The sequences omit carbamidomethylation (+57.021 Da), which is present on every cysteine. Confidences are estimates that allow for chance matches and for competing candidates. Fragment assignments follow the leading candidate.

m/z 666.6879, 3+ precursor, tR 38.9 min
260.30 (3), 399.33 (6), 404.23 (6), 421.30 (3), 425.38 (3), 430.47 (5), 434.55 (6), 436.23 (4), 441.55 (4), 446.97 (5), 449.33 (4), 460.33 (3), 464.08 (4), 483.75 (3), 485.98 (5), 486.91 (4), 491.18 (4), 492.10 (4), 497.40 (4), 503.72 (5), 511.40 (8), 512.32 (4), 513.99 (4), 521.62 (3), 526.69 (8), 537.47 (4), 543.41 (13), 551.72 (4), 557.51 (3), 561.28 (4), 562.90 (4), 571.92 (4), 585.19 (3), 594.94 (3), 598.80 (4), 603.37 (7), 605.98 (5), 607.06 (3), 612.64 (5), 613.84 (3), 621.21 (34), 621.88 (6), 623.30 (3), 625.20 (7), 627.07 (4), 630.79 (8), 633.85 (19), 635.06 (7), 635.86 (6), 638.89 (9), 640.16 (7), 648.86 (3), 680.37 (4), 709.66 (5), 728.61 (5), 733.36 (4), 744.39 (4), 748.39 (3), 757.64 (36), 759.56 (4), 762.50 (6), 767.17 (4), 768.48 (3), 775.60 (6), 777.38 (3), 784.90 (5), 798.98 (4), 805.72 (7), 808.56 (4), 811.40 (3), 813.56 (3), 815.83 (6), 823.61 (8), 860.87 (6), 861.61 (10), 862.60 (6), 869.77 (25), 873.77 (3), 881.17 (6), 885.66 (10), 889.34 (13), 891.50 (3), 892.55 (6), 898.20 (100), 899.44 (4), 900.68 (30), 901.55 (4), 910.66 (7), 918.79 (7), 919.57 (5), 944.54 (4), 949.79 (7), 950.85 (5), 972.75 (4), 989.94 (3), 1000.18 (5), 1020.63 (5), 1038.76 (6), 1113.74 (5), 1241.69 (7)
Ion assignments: y6 (757.64), y15²⁺ (885.66), y16³⁺ (633.85), y10²⁺ or b11²⁺ (621.21)
Assignment: VETLENANRTLLQQLQK - 0.90
Modifications: none | Calculated monoisotopic mass: 1997.0906 Da | Precursor mass error: -24.3 ppm | Explained intensity: 14% | Protein: Cyclic AMP-responsive element-binding protein 3-like protein 1 (CREB3L1, Q96BA8) | Taxon: Homo sapiens | Observed mass: 1997.042 Da

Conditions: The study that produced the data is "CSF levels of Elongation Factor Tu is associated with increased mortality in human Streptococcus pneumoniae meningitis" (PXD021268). Sample source (organism): Homo sapiens. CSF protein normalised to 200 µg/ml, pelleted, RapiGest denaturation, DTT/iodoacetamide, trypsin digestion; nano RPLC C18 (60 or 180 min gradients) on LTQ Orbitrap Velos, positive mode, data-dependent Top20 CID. Experimental condition: material: cerebrospinal fluid; clinical group: pneumococcal meningitis; time: hospital admission, before antibiotics. Proteolysis was carried out with trypsin. Fragmentation by CID. Fragments were measured at unit resolution, so match them within 0.5 m/z.